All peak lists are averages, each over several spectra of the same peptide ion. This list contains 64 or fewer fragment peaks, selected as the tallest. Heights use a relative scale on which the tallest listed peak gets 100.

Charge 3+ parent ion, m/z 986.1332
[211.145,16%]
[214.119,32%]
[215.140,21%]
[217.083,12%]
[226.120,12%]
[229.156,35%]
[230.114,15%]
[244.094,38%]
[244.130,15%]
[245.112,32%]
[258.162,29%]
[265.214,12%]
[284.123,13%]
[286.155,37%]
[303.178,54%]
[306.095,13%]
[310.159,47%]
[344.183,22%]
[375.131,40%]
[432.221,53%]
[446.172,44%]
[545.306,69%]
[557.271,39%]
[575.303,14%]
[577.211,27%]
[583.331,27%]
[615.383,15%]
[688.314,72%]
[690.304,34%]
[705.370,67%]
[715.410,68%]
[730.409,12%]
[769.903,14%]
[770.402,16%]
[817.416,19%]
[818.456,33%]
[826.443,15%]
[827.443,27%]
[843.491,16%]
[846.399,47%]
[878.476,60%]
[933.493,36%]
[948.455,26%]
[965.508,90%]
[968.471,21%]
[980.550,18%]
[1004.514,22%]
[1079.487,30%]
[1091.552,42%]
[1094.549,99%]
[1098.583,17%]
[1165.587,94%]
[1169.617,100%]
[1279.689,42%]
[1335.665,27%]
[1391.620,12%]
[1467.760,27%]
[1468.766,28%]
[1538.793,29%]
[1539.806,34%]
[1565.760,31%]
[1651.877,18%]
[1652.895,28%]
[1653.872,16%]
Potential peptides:
1) NEMAMLGTALNNMSAELAESYAVLEQR	99%
Chemical formula: C123H202N34O44S3; Bond coverage: 13 of 26
Annotated peaks:
- y2 +QR, 303.178
- y3 +E, 432.221
- y4 +L, 545.306
- y6 +AV, 715.410
- y7 +Y, 878.476
- y8 +S, 965.508
- y9 +E, 1094.549
- y10 +A, 1165.587
- b2 +NE, 244.094
- b3 +M, 375.131
- b4 +A, 446.172
- b5 +M, 577.211
- b13, 1391.620
- y2-NH3, 286.155
- internal ES, 217.083
- internal GTA, 230.114

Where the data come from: organism=Escherichia coli. The data were collected using HCD fragmentation.